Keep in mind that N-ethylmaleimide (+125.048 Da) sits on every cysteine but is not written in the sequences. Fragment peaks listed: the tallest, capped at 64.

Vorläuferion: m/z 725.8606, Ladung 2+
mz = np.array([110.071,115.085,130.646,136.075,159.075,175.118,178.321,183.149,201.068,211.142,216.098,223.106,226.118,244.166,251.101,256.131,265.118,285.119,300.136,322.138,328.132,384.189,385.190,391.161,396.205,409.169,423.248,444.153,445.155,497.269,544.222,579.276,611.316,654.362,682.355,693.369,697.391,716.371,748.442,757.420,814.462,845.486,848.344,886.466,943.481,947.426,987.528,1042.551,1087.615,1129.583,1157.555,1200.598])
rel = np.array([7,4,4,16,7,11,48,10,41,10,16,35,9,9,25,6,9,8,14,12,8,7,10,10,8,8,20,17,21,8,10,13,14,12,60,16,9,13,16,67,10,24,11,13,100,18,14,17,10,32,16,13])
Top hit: SYASVGEPTEAALR
Posterior probability: 99%
Calculated mass: 1449.7100 Da
Mass error: -2.3 ppm
Cleavages seen: 8 of 13
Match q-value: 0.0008
Precursor neutral mass: 1449.707 Da
Specificity: one end was not made by the enzyme
Order not fixed by the main ion series: P8-L13
Ions assigned: 175.118 [y1 +R]; 757.420 [y7]; 886.466 [y8 +E]; 943.481 [y9 +G]; 1042.551 [y10 +V]; 1129.583 [y11 +S]; 682.355 [y13^2 +YA]; 251.101 [b2 +SY]; 322.138 [b3 +A]; 409.169 [b4 +S]; 391.161 [b4-H2O]; 223.106 [a2]; 159.075 [internal AS]; 136.075 [immonium Y]

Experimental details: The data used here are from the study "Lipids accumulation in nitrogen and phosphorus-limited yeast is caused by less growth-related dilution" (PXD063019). The study covers Yarrowia lipolytica and Rhodotorula toruloides. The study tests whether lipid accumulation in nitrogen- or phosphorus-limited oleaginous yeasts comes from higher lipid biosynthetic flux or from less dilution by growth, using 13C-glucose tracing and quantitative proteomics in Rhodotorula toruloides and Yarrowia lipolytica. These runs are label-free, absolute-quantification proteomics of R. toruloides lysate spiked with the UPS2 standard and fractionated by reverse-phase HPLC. Recorded for this sample: strain: IFO0880; material: cells; method: label-free data-dependent acquisition, Orbitrap Fusion Lumos. Proteins were digested with trypsin. Fragmentation = HCD.